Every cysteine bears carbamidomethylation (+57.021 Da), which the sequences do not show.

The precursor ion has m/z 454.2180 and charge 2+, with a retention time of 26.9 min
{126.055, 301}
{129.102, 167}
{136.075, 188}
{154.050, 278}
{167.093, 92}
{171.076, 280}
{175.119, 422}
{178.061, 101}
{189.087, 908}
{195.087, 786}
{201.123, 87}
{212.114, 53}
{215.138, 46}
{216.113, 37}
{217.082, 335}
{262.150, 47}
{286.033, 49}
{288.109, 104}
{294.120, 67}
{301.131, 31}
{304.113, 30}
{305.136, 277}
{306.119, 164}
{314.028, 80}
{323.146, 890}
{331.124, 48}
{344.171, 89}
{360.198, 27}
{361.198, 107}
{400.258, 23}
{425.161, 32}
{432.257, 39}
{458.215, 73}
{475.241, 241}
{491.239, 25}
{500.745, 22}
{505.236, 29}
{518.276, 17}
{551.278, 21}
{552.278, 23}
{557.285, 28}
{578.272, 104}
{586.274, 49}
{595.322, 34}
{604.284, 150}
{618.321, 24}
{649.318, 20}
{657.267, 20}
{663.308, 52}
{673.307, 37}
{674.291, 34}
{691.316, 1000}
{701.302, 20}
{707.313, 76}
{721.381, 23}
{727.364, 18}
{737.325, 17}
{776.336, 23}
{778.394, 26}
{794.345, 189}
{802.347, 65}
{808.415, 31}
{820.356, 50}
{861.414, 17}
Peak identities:
175.119	y1 +R
360.198	y3 +AN
491.239	y4 +M
578.272	y5 +S
707.313	y6 +E
794.345	y7 +S
201.123	b2 +IS
776.336	y7-H2O
Best candidate: ISESMANR (confidence 90%)
Modified residues: none
Precursor mass error: -1.6 ppm
Intensity explained: 11%
Backbone bonds with an ion: 6 of 7
Residues whose order the peaks leave open: A6-N7

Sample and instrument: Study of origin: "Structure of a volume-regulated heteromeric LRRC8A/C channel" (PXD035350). Species in the dataset: Homo sapiens and Mus musculus. Digestion was done with trypsin. MS/MS acquired on Orbitrap Exploris 480.